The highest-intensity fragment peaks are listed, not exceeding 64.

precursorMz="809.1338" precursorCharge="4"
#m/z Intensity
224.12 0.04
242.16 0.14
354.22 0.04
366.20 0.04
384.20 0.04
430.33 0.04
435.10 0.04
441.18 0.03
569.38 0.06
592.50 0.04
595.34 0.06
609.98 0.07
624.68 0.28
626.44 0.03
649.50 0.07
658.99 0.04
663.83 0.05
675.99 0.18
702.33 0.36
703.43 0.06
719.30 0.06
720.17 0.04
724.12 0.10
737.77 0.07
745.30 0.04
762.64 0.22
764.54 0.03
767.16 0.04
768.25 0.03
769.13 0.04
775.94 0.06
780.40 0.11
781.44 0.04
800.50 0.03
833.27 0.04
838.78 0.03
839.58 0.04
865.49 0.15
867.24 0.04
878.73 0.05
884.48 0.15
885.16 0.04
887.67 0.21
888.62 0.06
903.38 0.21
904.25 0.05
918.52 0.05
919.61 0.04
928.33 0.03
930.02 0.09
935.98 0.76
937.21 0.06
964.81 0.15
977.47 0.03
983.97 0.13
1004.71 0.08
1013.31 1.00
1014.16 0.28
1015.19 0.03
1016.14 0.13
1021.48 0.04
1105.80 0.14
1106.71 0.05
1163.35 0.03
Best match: GMPGSPGGPGNDGKPGPPGSQGESGRPGPPGPSGPR
P(correct): 0.99
Runners-up: none
Modifications: none
Calculated monoisotopic mass: 3232.5068 Da
Share of listed intensity explained: 52%
Backbone bonds with an ion: 12 of 35
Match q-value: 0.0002
Species: Mus musculus
Order taken from the database: G1-M2, P3-S5, P9-N11, G13-K14, P15-G16, P18-R26, P27-G28, P29-R36
Fragment matches: b5 430.33 | y20+++ 624.68 | y22+++ 675.99 | y8 764.54 | y28+++ 865.49 | y29+++ 884.48 | y19++ 887.67 | y30+++ 903.38 | y10 918.52 | y20++ 935.98 | y21++ or y32+++ 964.81 | y22++ 1013.31 | y34+++ 1016.14 | y24++ 1105.80 | y25++ 1163.35

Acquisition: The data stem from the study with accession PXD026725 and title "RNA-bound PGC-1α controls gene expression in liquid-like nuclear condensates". Sample organism: Mus musculus. Digestion of the proteins employed trypsin. Fragments were measured at unit resolution, so match them within 0.5 m/z.